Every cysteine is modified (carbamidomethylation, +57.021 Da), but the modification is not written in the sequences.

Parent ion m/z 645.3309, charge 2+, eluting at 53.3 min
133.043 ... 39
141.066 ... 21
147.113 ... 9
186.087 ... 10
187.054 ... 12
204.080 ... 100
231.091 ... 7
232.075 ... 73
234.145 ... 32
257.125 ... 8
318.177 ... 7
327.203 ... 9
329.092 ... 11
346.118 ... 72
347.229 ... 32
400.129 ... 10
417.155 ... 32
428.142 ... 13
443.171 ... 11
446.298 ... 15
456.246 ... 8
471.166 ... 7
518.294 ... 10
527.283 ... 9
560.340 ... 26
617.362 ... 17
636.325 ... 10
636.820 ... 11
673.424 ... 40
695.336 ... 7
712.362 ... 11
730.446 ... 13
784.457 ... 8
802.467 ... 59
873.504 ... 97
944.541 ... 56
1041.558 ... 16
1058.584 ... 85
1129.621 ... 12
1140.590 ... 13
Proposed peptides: {"CANAAELNVLSK": "99%"}
Modifications: only the fixed ones; Calculated monoisotopic mass: 1288.6445 Da; Intensity explained: 86%; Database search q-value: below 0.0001; Observed mass: 1288.647 Da
Peak identities: 147.113: y1 | 234.145: y2 | 347.229: y3 | 446.298: y4 | 560.340: y5 | 673.424: y6 | 802.467: y7 | 873.504: y8 | 944.541: y9 | 1058.584: y10 | 1129.621: y11 | 232.075: b2 | 346.118: b3 | 417.155: b4 | 784.457: y7-18 | 1041.558: y10-17 | 329.092: b3-17 | 400.129: b4-17 | 471.166: b5-17 | 133.043: a1 | 204.080: a2 | 636.325: p-18^2 | 636.820: p-17^2 | 186.087: int(AN) | 257.125: int(ANA) | 327.203: int(LNV) | 456.246: int(ELNV)
Further peaks fit a co-eluting peptide: ESNDLIVTVNGK, charge 2, m/z 644.84; its peaks: 318.177: y3 | 518.294: y5 | 617.362: y6 | 730.446: y7

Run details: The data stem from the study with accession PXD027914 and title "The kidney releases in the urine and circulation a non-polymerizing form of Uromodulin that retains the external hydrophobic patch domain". Sample conditions: organism: Homo sapiens; method: Orbitrap Fusion Lumos, trypsin digest, EThcD. The protease used was trypsin. Fragmentation by HCD.